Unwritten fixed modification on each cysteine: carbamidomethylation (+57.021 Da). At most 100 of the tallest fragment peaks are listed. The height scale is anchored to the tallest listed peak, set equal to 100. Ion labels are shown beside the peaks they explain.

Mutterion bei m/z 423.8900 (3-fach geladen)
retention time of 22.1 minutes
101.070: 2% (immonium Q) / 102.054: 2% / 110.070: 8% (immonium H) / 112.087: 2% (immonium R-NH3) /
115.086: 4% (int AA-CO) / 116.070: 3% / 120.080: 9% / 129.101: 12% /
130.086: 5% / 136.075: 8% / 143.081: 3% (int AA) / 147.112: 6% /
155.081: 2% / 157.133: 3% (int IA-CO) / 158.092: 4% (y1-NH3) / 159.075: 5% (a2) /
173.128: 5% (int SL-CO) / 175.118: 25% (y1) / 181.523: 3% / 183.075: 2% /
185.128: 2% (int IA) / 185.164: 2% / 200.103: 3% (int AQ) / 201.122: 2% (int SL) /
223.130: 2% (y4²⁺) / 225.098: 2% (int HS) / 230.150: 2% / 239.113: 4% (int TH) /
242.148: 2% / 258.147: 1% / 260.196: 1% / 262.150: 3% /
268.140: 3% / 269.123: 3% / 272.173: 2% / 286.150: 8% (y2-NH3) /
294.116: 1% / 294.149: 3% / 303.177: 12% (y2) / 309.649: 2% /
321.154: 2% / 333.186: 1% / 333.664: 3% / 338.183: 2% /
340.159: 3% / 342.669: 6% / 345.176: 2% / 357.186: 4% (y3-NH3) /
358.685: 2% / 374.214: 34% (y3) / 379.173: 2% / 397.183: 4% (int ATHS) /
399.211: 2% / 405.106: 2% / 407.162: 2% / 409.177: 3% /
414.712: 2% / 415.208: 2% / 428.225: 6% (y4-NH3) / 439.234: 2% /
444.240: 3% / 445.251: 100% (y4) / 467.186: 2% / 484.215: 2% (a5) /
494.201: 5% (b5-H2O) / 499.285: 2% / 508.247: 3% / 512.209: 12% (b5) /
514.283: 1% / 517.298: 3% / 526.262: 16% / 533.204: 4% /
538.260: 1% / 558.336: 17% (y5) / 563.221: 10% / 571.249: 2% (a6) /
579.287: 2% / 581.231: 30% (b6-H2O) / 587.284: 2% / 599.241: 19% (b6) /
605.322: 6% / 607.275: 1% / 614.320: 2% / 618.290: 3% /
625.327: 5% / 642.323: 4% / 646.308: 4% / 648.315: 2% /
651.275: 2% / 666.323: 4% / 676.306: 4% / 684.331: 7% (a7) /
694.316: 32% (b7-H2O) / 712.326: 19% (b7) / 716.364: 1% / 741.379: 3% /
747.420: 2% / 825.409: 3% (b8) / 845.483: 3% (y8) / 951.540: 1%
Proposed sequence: DATHSSLIAAQR
Conf.: 0.99
Elemental formula: C52H88N18O19 | Monoisotopic mass: 1268.6473 Da | Error: +0.7 ppm | Explained intensity: 65% | Bond coverage: 8 of 11 | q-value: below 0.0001 | From protein: Uncharacterized protein (KIW84_064008, A0A9D4WBJ9) | Position in protein: 556-567 | Precursor neutral mass: 1268.648 Da | Order not fixed by the main ion series: D1-H4

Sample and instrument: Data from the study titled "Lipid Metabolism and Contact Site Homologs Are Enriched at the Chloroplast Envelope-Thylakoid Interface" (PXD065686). Organism: Lathyrus oleraceus. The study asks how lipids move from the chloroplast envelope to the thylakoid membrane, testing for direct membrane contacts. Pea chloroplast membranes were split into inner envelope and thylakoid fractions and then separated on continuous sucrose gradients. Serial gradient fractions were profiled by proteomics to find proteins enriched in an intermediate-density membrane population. The sample: material: chloroplast membrane fraction; extract: sucrose gradient membrane fraction, in-gel tryptic digest. Protease used: trypsin. Data acquired on Orbitrap Eclipse.